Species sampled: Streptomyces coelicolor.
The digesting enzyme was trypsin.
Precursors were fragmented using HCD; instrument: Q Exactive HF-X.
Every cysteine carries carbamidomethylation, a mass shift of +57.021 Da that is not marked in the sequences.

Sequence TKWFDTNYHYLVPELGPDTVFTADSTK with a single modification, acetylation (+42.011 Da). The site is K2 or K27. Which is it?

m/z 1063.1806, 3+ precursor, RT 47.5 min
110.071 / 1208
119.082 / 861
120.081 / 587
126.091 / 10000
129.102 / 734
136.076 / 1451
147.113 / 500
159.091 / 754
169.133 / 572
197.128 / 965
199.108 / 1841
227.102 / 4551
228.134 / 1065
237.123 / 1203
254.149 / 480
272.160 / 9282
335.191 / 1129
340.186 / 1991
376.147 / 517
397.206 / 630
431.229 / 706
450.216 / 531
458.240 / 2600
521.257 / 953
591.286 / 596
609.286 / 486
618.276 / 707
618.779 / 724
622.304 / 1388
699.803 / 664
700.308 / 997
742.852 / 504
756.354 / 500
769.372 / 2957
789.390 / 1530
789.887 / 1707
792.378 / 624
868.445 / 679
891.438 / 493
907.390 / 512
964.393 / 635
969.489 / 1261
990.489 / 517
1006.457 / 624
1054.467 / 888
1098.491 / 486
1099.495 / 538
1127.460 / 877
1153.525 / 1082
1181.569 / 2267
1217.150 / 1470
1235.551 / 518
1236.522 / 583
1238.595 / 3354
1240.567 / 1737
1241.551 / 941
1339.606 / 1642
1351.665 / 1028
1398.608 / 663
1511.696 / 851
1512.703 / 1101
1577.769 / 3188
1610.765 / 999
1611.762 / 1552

Take y(7) at 769.372, y(12) at 1238.595 and y(15) at 1577.769: this evidence fits K2 and not K27. The modification is assigned to K2: TK(ac)WFDTNYHYLVPELGPDTVFTADSTK.

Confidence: 99%
Fragment assignments: H immonium = 110.07 | F immonium = 120.08 | K(ac)-NH3 immonium = 126.09 | y(1)-H2O = 129.10 | Y immonium = 136.08 | y(1) = 147.11 | W immonium = 159.09 | int(VP-CO) = 169.13 | int(VP) = 197.13 | int(PE-CO) = 199.11 | int(PE) = 227.10 | b(2)-H2O = 254.15 | b(2) = 272.16 | y(3) = 335.19 | int(PEL) = 340.19 | int(PELG) = 397.21 | y(4) = 450.22 | b(3) = 458.24 | y(5) = 521.26 | y(11)^2 = 591.29 | int(PELGPD) = 609.29 | b(9)^2 = 618.28 | b(9)^2 13C = 618.78 | y(6) = 622.30 | b(10)^2 = 699.80 | b(10)^2 13C = 700.31 | b(11)^2 = 756.35 | y(7) = 769.37 | y(15)^2 = 789.39 | y(15)^2 13C = 789.89 | y(8) = 868.45 | y(9) = 969.49 | b(8) = 1098.49 | b(8) 13C = 1099.50 | y(11) = 1181.57 | b(9) = 1235.55 | y(12) = 1238.60 | y(13) = 1351.67 | b(10) = 1398.61 | b(11) = 1511.70 | b(26)-NH3^2 = 1512.70 | y(15) = 1577.77 | b(12) = 1610.77 | b(12) 13C = 1611.76